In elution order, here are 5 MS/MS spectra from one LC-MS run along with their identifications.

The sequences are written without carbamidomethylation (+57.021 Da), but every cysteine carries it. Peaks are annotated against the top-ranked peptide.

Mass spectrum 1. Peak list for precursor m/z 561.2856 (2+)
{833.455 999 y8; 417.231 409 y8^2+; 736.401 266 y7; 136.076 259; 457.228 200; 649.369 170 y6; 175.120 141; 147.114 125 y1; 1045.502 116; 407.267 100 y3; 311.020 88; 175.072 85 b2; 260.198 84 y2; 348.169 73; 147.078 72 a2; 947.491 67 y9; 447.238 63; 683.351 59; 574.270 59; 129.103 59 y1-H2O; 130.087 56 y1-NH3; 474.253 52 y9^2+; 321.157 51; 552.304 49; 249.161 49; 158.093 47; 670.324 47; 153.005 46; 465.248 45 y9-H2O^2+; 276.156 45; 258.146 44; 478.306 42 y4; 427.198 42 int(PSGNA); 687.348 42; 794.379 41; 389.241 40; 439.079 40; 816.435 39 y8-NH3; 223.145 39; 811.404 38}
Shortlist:
#1 SSNPSGNAFLK - 0.99

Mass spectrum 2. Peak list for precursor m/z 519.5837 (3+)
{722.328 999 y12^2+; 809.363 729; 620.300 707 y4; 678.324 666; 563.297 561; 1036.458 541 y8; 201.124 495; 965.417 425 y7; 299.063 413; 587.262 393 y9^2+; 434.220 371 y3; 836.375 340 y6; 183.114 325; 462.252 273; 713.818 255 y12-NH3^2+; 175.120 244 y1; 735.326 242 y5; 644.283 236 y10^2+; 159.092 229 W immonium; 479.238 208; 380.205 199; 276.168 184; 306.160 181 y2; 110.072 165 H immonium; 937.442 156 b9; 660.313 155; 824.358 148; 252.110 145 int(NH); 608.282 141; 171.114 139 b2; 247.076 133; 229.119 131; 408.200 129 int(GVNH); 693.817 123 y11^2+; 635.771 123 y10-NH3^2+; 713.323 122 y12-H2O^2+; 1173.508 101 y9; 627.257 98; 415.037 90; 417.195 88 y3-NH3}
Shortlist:
#1 LGVNHAETDWQMR - 0.99

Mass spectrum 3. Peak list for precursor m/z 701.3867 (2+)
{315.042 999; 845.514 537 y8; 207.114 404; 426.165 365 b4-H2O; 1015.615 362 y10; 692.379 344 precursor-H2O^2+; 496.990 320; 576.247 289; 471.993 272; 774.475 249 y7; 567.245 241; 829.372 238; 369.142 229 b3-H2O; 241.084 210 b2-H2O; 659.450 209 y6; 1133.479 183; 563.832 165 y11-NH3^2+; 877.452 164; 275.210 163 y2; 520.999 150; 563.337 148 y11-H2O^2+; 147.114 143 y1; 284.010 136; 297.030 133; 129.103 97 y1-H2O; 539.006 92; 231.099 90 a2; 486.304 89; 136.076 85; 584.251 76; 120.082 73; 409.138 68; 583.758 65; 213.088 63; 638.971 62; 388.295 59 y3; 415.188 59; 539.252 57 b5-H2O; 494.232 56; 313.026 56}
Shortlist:
#1 EEQGLADASLLKK - 0.99

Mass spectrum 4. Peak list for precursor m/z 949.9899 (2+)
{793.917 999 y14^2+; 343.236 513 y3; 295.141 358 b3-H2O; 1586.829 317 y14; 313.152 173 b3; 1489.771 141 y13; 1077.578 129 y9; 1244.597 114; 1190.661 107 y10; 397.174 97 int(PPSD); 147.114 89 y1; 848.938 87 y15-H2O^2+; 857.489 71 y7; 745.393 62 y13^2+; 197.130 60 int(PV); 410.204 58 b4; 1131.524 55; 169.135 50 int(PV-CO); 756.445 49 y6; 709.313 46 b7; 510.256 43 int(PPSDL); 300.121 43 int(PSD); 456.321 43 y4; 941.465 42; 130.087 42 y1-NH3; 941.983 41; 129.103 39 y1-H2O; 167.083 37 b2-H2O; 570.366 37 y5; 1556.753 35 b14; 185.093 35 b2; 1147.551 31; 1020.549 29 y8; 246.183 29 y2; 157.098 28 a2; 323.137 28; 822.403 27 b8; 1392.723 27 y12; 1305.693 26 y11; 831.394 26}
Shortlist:
#1 PSQPPSDLGYTWNIPVK - 0.99

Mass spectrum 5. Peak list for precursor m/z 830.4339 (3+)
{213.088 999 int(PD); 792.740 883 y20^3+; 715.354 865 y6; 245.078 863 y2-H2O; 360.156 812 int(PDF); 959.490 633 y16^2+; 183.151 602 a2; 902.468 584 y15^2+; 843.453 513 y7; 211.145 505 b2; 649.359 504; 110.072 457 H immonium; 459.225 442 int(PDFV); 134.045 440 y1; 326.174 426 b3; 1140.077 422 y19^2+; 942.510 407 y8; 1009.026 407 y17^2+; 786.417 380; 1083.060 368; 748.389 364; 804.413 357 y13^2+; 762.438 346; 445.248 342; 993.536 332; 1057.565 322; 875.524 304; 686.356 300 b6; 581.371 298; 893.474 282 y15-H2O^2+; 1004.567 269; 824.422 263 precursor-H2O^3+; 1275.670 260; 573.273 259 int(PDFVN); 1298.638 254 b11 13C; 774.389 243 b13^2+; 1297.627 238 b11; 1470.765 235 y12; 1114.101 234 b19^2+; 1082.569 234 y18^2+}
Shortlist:
#1 LPDFVNPVHYDLHVKPLLEED - 0.99

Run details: The origin of the sample is Homo sapiens. Peptide fragmentation: HCD.